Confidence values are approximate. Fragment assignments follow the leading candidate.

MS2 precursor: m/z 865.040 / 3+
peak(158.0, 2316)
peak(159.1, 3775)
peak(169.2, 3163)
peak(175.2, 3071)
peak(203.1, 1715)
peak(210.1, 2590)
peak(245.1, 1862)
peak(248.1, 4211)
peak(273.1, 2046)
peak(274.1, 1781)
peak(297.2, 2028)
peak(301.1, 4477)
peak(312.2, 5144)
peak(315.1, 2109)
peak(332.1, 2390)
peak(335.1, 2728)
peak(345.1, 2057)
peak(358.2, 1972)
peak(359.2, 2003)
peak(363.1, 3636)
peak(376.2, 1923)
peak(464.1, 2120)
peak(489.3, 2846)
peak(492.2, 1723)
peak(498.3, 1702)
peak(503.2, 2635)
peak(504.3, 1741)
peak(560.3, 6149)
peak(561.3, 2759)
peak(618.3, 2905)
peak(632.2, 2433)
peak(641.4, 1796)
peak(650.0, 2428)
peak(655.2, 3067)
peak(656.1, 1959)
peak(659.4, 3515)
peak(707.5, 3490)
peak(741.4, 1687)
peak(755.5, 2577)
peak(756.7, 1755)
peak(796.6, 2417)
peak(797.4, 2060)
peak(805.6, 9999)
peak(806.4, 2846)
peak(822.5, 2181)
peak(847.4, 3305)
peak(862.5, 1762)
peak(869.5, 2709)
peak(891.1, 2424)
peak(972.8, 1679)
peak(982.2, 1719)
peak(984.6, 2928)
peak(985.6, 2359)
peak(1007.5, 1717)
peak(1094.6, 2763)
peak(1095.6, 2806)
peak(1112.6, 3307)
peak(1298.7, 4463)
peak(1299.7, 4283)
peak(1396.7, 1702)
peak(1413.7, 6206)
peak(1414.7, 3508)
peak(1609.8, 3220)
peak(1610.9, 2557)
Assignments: 248.1 (y2 +TK) | 376.2 (y3 +Q) | 489.3 (y4 +L) | 618.3 (y5 +E) | 755.5 (y6 +H) | 869.5 (y7 +N) | 984.6 (y8 +D) | 1112.6 (y9 +Q) | 1298.7 (y10 +W) | 1413.7 (y11 +D) | 707.5 (y11++) | 1609.8 (y13 +PV) | 862.5 (y14++ +N) | 891.1 (y15++ +G) | 972.8 (y16++ +Y) | 741.4 (b13++) | 358.2 (y3-H2O) | 359.2 (y3-NH3) | 1095.6 (y9-NH3) | 1396.7 (y11-NH3) | 301.1 (b3-H2O) | 503.2 (b5-H2O) | 632.2 (b6-H2O) | 650.0 (y10++ or b6) | 796.6 (b14-H2O++ or y13-H2O++) | 805.6 (y13++ or b14++) | 1094.6 (y18++ or y9-H2O) | 1299.7 (y10 13C) | 1414.7 (y11 13C) | 1610.9 (y13 13C)
Best hit: GTC(cam)SDEYGNPVDWQDNHELQTK
Assignment confidence: firm, 99%
Modifications: carbamidomethylation on C3
Cleavages seen: 14 of 21
Protein: Phosphatidylinositol-4-phosphate 5-kinase related (TB927.1.740, Q4GZE4)
Position in protein: 246-267
Protein's organism: Trypanosoma brucei
Observed mass: 2592.098 Da
Order not fixed by the main ion series: G1-E6, P10-V11, T21-K22

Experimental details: Species: Trypanosoma brucei. Sample details: strain: procyclic form 29-13; material: mitochondrial extract; extract: streptavidin pulldown of biotinylated proteins; genotype: RESC8-TurboID, RESC14 RNAi. The digest was prepared with trypsin. Spectra were acquired by HCD fragmentation; the instrument was Orbitrap Fusion Lumos. Fragment m/z values are accurate only to about 0.5.